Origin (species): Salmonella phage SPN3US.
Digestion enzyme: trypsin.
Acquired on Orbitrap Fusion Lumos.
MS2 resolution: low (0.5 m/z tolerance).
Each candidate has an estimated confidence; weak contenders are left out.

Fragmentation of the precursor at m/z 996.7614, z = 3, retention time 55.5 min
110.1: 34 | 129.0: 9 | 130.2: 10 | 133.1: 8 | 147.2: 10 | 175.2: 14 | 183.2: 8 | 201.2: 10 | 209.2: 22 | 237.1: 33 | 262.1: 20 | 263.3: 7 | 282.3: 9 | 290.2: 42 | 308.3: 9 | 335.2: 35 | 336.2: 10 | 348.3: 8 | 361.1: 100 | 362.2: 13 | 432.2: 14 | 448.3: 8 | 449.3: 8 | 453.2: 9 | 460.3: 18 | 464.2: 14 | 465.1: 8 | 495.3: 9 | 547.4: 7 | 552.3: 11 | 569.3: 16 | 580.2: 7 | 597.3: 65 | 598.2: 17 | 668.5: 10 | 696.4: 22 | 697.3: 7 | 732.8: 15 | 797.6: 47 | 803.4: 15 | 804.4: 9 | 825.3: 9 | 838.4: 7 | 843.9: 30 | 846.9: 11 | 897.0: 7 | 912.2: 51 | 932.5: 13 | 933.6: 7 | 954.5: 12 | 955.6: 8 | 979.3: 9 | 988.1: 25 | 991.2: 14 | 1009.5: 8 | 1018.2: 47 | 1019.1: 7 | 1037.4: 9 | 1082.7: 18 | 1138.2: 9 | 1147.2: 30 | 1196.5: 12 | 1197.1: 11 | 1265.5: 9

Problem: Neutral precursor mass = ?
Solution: Multiplying (m/z − 1.00728) by 3 gives a neutral mass of 2987.262 Da.

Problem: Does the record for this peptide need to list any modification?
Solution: Yes. To report: carbamidomethylation on C1 and carbamidomethylation on C24.

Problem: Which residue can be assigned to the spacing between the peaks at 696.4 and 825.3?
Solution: The distance between the peaks is 128.9, which fits the residue mass of glutamate (E), 129.0.

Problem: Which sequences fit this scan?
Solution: C[Carbamidomethyl]EAVHVEEPDNDEVGDRYAPLEEC[Carbamidomethyl]R
Conf.: near certain

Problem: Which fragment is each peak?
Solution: 175.2 is y1 | 335.2 is y2 | 464.2 is y3 | 803.4 is y6 | 1037.4 is y8 | 732.8 is y12²⁺ | 797.6 is y13²⁺ | 912.2 is y15²⁺ | 1018.2 is y17²⁺ | 1082.7 is y18²⁺ | 1147.2 is y19²⁺ | 1196.5 is y20²⁺ | 1265.5 is y21²⁺ | 843.9 is y21³⁺ | 290.2 is b2 | 361.1 is b3 | 460.3 is b4 | 597.3 is b5 | 696.4 is b6 | 825.3 is b7 | 954.5 is b8 | 1138.2 is y19-H2O²⁺ | 133.1 is a1 | 262.1 is a2 | 432.2 is a4 | 569.3 is a5 | 991.2 is parent-H2O³⁺ | 110.1 is imm H | 362.2 is b3 isotope | 598.2 is b5 isotope | 697.3 is b6 isotope | 804.4 is y6 isotope | 955.6 is b8 isotope

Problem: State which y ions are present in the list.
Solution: y1, y2, y3, y6, y8, y12, y13, y15, y17, y18, y19, y20 and y21.

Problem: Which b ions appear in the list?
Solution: b2, b3, b4, b5, b6, b7 and b8.